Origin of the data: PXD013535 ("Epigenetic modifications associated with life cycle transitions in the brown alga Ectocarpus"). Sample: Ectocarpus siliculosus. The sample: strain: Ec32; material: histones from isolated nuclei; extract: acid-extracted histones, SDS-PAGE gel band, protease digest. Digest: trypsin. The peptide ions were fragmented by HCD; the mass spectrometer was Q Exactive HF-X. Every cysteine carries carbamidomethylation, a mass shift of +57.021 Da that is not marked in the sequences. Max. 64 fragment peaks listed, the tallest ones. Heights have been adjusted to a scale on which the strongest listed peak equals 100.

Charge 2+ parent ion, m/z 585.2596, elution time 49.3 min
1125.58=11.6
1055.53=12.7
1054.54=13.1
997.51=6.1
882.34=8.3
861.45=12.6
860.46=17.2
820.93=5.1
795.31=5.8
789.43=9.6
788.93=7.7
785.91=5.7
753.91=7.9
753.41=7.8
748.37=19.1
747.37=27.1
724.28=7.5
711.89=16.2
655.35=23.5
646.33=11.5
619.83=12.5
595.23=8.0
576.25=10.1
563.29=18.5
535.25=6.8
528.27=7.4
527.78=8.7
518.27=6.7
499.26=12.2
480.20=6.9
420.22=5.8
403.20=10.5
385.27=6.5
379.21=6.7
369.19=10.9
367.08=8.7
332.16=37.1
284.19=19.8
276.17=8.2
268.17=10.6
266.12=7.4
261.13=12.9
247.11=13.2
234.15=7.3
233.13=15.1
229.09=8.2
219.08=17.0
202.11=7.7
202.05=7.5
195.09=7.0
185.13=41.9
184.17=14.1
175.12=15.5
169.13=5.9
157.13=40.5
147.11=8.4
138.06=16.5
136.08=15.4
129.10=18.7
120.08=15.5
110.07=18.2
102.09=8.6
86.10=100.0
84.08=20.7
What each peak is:
- y1, 147.11
- y2, 234.15
- y3, 420.22
- y4, 535.25
- y1-H2O, 129.10
- y3-NH3, 403.20
- prec-H2O^2, 576.25
- imm K-NH3, 84.08
- imm L/I, 86.10
- imm Y, 136.08
Best match: QYDDIDWSK - 98%
Molecular formula: C52H72N12O19
Calculated monoisotopic mass: 1168.5037 Da
Intensity explained: 23%
Cleavages seen: 4 of 8
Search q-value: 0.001
Protein match: Ubiquinol cytochrome c reductase subunit QCR9 (QCR, D7FTT2)
Neutral mass: 1168.505 Da